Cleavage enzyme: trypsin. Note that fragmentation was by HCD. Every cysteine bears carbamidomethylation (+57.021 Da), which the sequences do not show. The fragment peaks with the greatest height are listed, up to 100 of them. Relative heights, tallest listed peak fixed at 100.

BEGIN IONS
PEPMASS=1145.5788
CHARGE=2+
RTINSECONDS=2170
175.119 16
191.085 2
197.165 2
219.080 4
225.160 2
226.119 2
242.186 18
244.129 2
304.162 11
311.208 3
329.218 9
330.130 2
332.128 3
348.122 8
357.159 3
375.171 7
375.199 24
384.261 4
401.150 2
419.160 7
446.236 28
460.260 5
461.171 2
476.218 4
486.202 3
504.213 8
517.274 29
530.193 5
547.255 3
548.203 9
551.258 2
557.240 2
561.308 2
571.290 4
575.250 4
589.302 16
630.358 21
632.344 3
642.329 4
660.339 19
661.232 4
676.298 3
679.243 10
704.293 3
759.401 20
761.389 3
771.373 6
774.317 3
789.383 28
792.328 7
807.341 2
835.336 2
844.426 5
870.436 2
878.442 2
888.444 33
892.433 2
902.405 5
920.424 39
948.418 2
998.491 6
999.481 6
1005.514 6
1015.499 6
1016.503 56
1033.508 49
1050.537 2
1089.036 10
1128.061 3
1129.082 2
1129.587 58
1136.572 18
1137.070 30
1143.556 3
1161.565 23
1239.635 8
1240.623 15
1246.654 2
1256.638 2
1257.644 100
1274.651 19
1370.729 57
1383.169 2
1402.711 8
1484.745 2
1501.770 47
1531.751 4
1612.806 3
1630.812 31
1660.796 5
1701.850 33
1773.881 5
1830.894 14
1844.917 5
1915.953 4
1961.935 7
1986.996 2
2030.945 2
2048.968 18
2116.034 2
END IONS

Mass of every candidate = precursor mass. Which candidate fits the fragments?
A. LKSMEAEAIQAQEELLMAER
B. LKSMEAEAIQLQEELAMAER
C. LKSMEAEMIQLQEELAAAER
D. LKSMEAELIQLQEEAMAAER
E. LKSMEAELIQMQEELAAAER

It is C, LKSMEAEMIQLQEELAAAER. Series b and y, matched ions: 19 for A, 19 for B, 37 for C, 21 for D and 31 for E.

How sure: high, 99%
Peak assignments: y1 (175.12), int. SM-CO (191.09), int. SM (219.08), b2-NH3 (225.16), b2 (242.19), y2 (304.16), b3-H2O (311.21), b3 (329.22), int. EAE (330.13), int. MEA (332.13), int. SME (348.12), y3 (375.20), int. SMEA (419.16), y4 (446.24), b4 (460.26), int. MEAE (461.17), int. KSME (476.22), y5 (517.27), a5 (561.31), b5-H2O (571.29), b5 (589.30), y6 (630.36), a6 (632.34), b6-H2O (642.33), b6 (660.34), y7 (759.40), a7 (761.39), b7-H2O (771.37), b7 (789.38), y8-H2O (870.44), b15-H2O²⁺ (878.44), y8 (888.44), a8 (892.43), b8-H2O (902.41), b8 (920.42), y9-H2O (998.49), y9-NH3 (999.48), a9 (1005.51), b9-H2O (1015.50), y9 (1016.50), b9 (1033.51), y19²⁺ (1089.04), y10 (1129.59), prec-H2O²⁺ (1136.57), prec-NH3²⁺ (1137.07), b10-H2O (1143.56), b10 (1161.57), y11-H2O (1239.64), y11-NH3 (1240.62), a11 (1246.65), b11-H2O (1256.64), y11 (1257.64), b11 (1274.65), y12 (1370.73), b12 (1402.71), y13-NH3 (1484.75), y13 (1501.77), b13 (1531.75), y14-H2O (1612.81), y14 (1630.81), b14 (1660.80), y15 (1701.85), b15 (1773.88), y16 (1830.89), b16 (1844.92), b17 (1915.95), y17 (1961.94), b18 (1987.00), y18-H2O (2030.95), y18 (2048.97), b19 (2116.03)